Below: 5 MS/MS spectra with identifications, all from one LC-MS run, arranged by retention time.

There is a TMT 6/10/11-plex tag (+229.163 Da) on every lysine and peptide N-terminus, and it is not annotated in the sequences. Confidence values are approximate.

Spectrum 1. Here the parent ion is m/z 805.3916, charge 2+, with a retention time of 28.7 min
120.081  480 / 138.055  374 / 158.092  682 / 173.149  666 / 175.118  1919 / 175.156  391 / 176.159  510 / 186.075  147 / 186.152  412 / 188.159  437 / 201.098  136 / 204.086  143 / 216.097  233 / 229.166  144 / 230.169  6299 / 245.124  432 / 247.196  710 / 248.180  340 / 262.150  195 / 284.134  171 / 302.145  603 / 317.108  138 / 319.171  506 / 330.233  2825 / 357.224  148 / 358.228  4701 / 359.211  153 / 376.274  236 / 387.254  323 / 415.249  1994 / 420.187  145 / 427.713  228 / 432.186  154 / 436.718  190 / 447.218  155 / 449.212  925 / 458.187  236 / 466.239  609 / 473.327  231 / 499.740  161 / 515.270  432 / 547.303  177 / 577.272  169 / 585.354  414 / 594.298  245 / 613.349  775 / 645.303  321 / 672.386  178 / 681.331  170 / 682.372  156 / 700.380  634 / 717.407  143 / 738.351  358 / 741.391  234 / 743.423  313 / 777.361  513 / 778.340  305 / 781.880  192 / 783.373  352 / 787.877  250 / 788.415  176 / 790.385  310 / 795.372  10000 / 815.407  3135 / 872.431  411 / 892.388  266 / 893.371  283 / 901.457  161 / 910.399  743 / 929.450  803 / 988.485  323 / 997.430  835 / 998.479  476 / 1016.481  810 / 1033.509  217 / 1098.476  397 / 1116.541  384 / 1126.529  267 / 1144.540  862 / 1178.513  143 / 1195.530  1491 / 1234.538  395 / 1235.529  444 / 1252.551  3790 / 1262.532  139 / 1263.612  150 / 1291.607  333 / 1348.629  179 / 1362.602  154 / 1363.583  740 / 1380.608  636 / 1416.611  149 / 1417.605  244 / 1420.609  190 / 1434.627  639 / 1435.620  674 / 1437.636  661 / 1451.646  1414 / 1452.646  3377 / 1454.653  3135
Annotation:
175.118 y(1) +R
262.150 y(2) +S
319.171 y(3) +G
466.239 y(4) +F
594.298 y(5) +Q
681.331 y(6) +S
738.351 y(7) +G
795.372 y(8) +G
910.399 y(9) +D
997.430 y(10) +S
1098.476 y(11) +T
1195.530 y(12) +P
1252.551 y(13) +G
358.228 b(1) +Q
415.249 b(2) +G
613.349 b(4) +PT
700.380 b(5) +S
815.407 b(6) +D
872.431 b(7) +G
929.450 b(8) +G
1016.481 b(9) +S
1144.540 b(10) +Q
1291.607 b(11) +F
1348.629 b(12) +G
158.092 y(1)-NH3
245.124 y(2)-NH3
302.145 y(3)-NH3
449.212 y(4)-NH3
577.272 y(5)-NH3
777.361 y(8)-H2O
778.340 y(8)-NH3
892.388 y(9)-H2O
893.371 y(9)-NH3
1178.513 y(12)-NH3
1234.538 y(13)-H2O
1235.529 y(13)-NH3
682.372 b(5)-H2O
998.479 b(9)-H2O
1126.529 b(10)-H2O
330.233 a(1)
387.254 a(2)
585.354 a(4)
672.386 a(5)
901.457 a(8)
988.485 a(9)
1116.541 a(10)
1263.612 a(11)
216.097 SQ internal
317.108 SDGG internal
420.187 GSQF internal
458.187 PTSDG internal
120.081 imm F
230.169 whole tag
Peptide: QGPTSDGGSQFGSR
ID confidence: secure
Modified residues: only the fixed ones; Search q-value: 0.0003; Organism: Drosophila melanogaster; Neutral mass: 1608.769 Da

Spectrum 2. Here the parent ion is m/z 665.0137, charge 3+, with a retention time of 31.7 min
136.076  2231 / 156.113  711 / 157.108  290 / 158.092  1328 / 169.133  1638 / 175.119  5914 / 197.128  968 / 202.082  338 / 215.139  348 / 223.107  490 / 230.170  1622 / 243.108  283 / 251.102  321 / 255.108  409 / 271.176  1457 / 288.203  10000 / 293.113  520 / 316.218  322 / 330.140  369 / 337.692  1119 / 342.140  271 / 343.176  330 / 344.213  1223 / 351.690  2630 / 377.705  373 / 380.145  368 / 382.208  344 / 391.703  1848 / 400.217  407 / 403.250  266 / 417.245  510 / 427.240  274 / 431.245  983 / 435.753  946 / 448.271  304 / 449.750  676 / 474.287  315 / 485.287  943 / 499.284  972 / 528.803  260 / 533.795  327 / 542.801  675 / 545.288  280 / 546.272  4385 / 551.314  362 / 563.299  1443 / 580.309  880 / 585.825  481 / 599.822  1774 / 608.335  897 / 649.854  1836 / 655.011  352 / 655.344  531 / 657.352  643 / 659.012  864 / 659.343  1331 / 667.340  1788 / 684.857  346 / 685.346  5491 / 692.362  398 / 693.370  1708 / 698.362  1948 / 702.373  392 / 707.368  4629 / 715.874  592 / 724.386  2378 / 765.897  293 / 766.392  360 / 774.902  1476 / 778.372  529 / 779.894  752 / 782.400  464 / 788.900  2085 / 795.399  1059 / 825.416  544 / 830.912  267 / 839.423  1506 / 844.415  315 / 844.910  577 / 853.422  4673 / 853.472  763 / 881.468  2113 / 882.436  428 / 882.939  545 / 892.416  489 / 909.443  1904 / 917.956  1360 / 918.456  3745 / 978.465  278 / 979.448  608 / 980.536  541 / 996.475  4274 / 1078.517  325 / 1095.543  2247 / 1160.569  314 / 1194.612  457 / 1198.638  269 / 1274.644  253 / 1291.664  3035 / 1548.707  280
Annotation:
175.119 y(1) +R
288.203 y(2) +I
417.245 y(3) +E
580.309 y(4) +Y
667.340 y(5) +S
795.399 y(6) +Q
909.443 y(7) +N
996.475 y(8) +S
1095.543 y(9) +V
1194.612 y(10) +V
1291.664 y(11) +P
724.386 y(12)(2+) +R
825.416 y(14)(2+) +SD
344.213 b(1) +N
431.245 b(2) +S
546.272 b(3) +D
702.373 b(4) +R
351.690 b(4)(2+)
400.217 b(5)(2+) +P
449.750 b(6)(2+) +V
499.284 b(7)(2+) +V
542.801 b(8)(2+) +S
1198.638 b(9) +N
599.822 b(9)(2+)
707.368 b(11)(2+) +QS
788.900 b(12)(2+) +Y
853.422 b(13)(2+) +E
157.108 y(1)-H2O
158.092 y(1)-NH3
271.176 y(2)-NH3
778.372 y(6)-NH3
892.416 y(7)-NH3
978.465 y(8)-H2O
979.448 y(8)-NH3
1078.517 y(9)-NH3
1274.644 y(11)-NH3
715.874 y(12)-NH3(2+)
685.346 b(4)-NH3
343.176 b(4)-NH3(2+)
782.400 b(5)-NH3
391.703 b(5)-NH3(2+)
881.468 b(6)-NH3
980.536 b(7)-NH3
533.795 b(8)-H2O(2+)
655.344 b(10)-NH3(2+)
698.362 b(11)-H2O(2+)
779.894 b(12)-H2O(2+)
844.415 b(13)-H2O(2+)
844.910 b(13)-NH3(2+)
316.218 a(1)
403.250 a(2)
659.012 precursor-H2O(3+)
659.343 precursor-NH3(3+)
169.133 PV-CO internal
197.128 PV internal
202.082 SN internal
223.107 SY-CO internal
243.108 NQ internal
251.102 SY internal
293.113 YE internal
330.140 SNQ internal
380.145 SYE internal
136.076 imm Y
230.170 whole tag
Peptide: NSDRPVVSNQSYEIR
ID confidence: secure
Modified residues: only the fixed ones; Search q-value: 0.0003; Neutral mass: 1992.019 Da

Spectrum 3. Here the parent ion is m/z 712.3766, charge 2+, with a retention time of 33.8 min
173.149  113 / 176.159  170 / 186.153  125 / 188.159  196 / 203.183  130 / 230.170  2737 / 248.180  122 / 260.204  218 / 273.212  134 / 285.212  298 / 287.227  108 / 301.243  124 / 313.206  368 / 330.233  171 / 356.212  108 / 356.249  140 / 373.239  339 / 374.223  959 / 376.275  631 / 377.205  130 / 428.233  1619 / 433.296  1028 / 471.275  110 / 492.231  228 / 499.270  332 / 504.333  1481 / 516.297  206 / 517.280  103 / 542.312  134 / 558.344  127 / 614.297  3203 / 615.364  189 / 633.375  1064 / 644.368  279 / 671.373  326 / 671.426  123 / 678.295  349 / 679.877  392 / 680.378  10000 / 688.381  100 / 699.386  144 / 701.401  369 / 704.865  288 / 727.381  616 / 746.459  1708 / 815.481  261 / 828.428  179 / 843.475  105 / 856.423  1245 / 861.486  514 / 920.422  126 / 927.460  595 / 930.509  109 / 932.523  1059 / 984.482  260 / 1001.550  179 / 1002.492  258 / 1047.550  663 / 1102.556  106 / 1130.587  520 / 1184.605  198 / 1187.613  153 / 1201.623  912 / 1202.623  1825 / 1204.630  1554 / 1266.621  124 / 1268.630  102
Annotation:
376.275 y(1) +K
433.296 y(2) +G
504.333 y(3) +A
633.375 y(4) +E
746.459 y(5) +I
861.486 y(6) +D
932.523 y(7) +A
1047.550 y(8) +D
377.205 b(1) +M[Oxidation]
492.231 b(2) +D
678.295 b(4) +AD
920.422 b(6) +IE
615.364 y(4)-H2O
843.475 y(6)-H2O
428.233 b(2)-CH4SO
499.270 b(3)-CH4SO
614.297 b(4)-CH4SO
727.381 b(5)-CH4SO
856.423 b(6)-CH4SO
927.460 b(7)-CH4SO
984.482 b(8)-CH4SO
680.378 precursor-CH4SO(2+)
230.170 whole tag
Peptide: M[Oxidation]DADIEAGK
ID confidence: secure
Modified residues: oxidation on M1; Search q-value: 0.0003; Organism: Drosophila melanogaster; Neutral mass: 1422.739 Da

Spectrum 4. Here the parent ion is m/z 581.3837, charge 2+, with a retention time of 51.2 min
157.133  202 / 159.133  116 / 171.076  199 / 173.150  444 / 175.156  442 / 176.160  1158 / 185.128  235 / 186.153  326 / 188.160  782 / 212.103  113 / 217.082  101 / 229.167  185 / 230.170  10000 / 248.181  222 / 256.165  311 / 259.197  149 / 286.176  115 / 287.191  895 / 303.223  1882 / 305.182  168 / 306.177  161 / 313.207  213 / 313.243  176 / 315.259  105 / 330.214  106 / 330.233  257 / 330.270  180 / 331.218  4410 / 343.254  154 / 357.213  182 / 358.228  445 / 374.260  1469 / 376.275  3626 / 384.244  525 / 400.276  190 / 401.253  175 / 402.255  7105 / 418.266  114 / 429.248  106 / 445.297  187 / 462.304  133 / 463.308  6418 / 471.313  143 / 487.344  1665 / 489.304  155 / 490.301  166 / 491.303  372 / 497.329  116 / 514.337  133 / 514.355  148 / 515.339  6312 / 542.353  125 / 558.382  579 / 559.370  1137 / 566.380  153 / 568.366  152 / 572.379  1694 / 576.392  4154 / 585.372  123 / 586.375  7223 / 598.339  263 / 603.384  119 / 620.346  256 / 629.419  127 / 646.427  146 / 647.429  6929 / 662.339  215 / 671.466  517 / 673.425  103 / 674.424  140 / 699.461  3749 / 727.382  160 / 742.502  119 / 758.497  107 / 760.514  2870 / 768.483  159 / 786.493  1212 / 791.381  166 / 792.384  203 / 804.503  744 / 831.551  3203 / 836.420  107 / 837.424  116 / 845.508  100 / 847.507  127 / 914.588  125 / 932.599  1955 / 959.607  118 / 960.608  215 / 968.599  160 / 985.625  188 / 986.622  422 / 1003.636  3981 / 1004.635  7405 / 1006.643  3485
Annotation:
376.275 y(1) +K
463.308 y(2) +S
576.392 y(3) +I
647.429 y(4) +A
760.514 y(5) +I
831.551 y(6) +A
331.218 b(1) +T
402.255 b(2) +A
515.339 b(3) +I
586.375 b(4) +A
699.461 b(5) +I
786.493 b(6) +S
445.297 y(2)-H2O
558.382 y(3)-H2O
559.370 y(3)-NH3
629.419 y(4)-H2O
742.502 y(5)-H2O
384.244 b(2)-H2O
497.329 b(3)-H2O
568.366 b(4)-H2O
768.483 b(6)-H2O
303.223 a(1)
374.260 a(2)
487.344 a(3)
671.466 a(5)
758.497 a(6)
572.379 precursor-H2O(2+)
157.133 AI-CO internal
185.128 AI internal
256.165 AIA internal
230.170 whole tag
Peptide: TAIAISK
ID confidence: secure
Modified residues: only the fixed ones; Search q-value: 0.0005; Organism: Drosophila melanogaster; Neutral mass: 1160.753 Da

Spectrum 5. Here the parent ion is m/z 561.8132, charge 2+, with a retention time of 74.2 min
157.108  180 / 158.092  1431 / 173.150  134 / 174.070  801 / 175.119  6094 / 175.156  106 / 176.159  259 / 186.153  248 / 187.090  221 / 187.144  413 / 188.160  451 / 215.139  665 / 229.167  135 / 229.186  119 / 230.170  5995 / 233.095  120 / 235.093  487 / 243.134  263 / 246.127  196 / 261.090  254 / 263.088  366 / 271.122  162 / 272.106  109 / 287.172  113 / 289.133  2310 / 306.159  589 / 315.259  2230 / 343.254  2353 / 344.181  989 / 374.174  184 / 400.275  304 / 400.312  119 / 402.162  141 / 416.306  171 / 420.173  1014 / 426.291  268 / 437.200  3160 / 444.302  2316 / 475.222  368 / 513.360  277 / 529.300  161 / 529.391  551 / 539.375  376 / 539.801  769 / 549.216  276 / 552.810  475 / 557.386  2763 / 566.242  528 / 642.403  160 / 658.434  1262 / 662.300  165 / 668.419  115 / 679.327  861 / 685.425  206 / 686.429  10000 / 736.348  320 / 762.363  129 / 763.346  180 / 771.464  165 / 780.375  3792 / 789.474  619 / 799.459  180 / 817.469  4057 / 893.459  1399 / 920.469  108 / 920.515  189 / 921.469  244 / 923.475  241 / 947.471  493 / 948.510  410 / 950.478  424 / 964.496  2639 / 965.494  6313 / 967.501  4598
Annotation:
175.119 y(1) +R
306.159 y(2) +M
437.200 y(3) +M
566.242 y(4) +E
679.327 y(5) +L
780.375 y(6) +T
343.254 b(1) +I
444.302 b(2) +T
557.386 b(3) +L
686.429 b(4) +E
817.469 b(5) +M
948.510 b(6) +M
157.108 y(1)-H2O
158.092 y(1)-NH3
289.133 y(2)-NH3
420.173 y(3)-NH3
549.216 y(4)-NH3
662.300 y(5)-NH3
762.363 y(6)-H2O
763.346 y(6)-NH3
426.291 b(2)-H2O
539.375 b(3)-H2O
668.419 b(4)-H2O
799.459 b(5)-H2O
315.259 a(1)
416.306 a(2)
529.391 a(3)
658.434 a(4)
789.474 a(5)
920.515 a(6)
552.810 precursor-H2O(2+)
187.144 TL-CO internal
215.139 TL internal
233.095 EM-CO internal
235.093 MM-CO internal
243.134 LE internal
261.090 EM internal
263.088 MM internal
344.181 TLE internal
374.174 LEM internal
475.222 TLEM internal
230.170 whole tag
Peptide: ITLEMMR
ID confidence: secure
Modified residues: only the fixed ones; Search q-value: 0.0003; Organism: Drosophila melanogaster; Neutral mass: 1121.612 Da

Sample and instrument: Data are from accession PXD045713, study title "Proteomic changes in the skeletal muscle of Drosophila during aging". Sampled organism(s): Drosophila melanogaster. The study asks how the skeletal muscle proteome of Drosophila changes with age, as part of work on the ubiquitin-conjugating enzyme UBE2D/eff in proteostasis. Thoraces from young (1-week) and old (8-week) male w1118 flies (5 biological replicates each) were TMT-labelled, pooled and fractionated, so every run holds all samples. Recorded for this sample: run type: fraction series; strain: w1118; material: thorax (skeletal muscle), male; mixed conditions: age 1 week and 8 weeks; fraction: 4. The peptides come from proteins digested with trypsin. Instrument: Orbitrap Fusion (fragmentation by HCD).